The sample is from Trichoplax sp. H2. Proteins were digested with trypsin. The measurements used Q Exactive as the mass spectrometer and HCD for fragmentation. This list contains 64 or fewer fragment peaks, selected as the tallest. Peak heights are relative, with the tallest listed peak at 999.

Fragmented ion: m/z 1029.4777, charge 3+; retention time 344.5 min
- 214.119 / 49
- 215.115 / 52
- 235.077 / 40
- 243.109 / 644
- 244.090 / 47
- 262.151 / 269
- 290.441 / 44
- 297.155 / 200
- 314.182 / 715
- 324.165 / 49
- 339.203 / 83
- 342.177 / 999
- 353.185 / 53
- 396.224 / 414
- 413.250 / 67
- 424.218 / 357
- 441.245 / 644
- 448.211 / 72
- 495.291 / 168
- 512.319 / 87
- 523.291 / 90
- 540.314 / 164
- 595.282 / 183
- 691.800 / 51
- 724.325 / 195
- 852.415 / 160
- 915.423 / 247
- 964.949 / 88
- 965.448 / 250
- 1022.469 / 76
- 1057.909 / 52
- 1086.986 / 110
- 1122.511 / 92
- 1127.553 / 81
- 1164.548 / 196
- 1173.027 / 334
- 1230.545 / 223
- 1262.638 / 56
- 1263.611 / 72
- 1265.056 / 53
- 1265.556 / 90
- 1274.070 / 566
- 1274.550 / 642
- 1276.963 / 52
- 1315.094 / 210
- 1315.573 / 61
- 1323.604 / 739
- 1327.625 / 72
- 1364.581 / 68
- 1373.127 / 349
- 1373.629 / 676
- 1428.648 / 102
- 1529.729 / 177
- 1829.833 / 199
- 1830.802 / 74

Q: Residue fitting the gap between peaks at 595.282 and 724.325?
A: The match is glutamate (E): gap 129.043, residue mass 129.043.

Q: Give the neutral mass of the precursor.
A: Using (m/z − 1.00728) × 3, the mass is 3085.411 Da.

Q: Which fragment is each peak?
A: y2 at 262.151; y4 at 448.211; y5 at 595.282; y6 at 724.325; y7 at 852.415; y9 at 1127.553; y11 at 1327.625; y13 at 1529.729; y16 at 1829.833; y16(2+) at 915.423; y17(2+) at 964.949; y18(2+) at 1022.469; y19(2+) at 1086.986; y20(2+) at 1122.511; y21(2+) at 1173.027; y22(2+) at 1230.545; y23(2+) at 1274.070; y24(2+) at 1323.604; y25(2+) at 1373.127; b3 at 243.109; b4 at 342.177; b5 at 441.245; b6 at 540.314; b15 at 1428.648; y23-H2O(2+) at 1265.056; y23-NH3(2+) at 1265.556; y24-NH3(2+) at 1315.094; b4-H2O at 324.165; b5-NH3 at 424.218; b6-NH3 at 523.291; a3 at 215.115; a4 at 314.182; a5 at 413.250; a6 at 512.319; internal NV at 214.119; y25(2+) iso1 at 1373.629

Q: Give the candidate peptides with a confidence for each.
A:
* GANVVVSDTAEDVGNETTAEFQKEFGESR	99%

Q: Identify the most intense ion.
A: Ion b4 is the peak at m/z 342.177: the first 4 residues (GANV), charge 1+.

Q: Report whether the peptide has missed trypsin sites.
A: It contains 1, located after K23.

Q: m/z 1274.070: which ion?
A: The peak at m/z 1274.070 is y23(2+): the last 23 residues (SDTAEDVGNETTAEFQKEFGESR), charge 2+.